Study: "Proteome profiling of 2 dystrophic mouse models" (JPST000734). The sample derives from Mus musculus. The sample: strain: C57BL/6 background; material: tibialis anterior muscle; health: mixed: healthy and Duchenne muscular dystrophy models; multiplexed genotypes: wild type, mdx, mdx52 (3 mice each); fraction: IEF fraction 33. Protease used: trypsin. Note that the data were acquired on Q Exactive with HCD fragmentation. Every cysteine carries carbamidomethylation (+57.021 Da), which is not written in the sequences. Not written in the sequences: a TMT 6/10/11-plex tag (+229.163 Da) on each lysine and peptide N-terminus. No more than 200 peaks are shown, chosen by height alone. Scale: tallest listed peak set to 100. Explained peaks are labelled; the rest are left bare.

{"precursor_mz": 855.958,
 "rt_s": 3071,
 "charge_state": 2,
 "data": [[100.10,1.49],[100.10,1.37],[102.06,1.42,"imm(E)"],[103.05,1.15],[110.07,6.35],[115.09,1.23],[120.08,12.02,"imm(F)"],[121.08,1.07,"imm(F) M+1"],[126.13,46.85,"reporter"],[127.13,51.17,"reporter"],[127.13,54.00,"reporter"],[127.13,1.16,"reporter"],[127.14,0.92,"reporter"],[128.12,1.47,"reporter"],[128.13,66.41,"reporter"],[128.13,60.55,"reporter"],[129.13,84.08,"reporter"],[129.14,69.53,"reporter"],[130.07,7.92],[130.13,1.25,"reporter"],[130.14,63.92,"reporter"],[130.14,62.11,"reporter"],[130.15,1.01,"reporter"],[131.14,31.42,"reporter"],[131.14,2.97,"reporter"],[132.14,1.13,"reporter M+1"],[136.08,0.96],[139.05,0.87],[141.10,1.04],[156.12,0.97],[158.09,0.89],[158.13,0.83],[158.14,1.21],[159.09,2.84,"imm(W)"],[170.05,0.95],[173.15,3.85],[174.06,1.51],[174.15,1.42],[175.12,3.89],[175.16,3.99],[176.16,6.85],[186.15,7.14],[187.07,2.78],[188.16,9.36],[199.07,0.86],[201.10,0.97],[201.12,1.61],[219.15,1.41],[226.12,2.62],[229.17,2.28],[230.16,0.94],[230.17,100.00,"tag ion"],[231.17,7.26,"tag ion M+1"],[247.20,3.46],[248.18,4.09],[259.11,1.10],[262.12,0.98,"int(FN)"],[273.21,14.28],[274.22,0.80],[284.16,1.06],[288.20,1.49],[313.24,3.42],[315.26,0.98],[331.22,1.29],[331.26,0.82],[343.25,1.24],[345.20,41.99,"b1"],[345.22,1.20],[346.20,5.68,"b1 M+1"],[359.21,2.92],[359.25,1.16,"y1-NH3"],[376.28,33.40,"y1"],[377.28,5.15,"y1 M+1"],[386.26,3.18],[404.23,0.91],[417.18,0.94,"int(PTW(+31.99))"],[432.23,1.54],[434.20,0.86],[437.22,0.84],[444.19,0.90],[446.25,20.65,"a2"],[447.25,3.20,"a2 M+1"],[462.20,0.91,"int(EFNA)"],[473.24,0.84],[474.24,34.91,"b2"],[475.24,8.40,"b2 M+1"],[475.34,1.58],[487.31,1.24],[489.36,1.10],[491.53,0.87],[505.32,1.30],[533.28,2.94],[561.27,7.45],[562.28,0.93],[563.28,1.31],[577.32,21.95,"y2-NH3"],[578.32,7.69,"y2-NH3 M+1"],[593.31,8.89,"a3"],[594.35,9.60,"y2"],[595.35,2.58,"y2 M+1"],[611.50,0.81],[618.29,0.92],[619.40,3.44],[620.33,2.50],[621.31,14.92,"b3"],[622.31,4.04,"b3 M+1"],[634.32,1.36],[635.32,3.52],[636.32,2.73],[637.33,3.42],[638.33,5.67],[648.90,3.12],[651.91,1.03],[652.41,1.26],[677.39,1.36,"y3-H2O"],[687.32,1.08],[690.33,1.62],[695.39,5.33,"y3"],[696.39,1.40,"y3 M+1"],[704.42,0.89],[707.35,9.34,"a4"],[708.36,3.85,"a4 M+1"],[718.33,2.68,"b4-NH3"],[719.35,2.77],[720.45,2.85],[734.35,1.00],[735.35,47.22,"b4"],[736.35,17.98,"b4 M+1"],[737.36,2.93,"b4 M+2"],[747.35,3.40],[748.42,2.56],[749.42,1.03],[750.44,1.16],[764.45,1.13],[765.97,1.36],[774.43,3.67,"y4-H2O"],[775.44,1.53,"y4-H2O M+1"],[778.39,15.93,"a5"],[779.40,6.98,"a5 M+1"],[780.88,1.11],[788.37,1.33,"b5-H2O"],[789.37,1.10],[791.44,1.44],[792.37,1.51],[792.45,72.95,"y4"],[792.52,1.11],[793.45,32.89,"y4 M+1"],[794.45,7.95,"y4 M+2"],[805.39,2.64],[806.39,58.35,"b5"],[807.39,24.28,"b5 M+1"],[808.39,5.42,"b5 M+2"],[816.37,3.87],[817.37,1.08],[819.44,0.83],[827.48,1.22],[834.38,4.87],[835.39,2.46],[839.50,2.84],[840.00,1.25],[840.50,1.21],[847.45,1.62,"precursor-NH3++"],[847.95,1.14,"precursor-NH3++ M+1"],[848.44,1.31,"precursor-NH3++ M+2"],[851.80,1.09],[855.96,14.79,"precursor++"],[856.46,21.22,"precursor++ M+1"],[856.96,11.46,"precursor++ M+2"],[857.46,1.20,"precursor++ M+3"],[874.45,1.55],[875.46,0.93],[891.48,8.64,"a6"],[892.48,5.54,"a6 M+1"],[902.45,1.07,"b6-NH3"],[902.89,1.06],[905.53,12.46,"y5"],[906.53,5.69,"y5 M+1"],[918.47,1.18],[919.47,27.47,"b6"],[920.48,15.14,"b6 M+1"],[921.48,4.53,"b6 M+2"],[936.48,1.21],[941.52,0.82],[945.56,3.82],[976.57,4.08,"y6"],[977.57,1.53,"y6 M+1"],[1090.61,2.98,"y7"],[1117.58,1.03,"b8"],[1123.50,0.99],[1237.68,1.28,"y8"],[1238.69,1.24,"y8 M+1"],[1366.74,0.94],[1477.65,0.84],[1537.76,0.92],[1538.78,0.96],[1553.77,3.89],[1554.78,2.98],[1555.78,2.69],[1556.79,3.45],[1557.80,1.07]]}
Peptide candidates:
1. DEFNALPTW(+31.99)K, probability 90%
Calculated monoisotopic mass: 1709.9030 Da
Bonds covered: 9 of 9
Species: Mus musculus
Observed mass: 1709.901 Da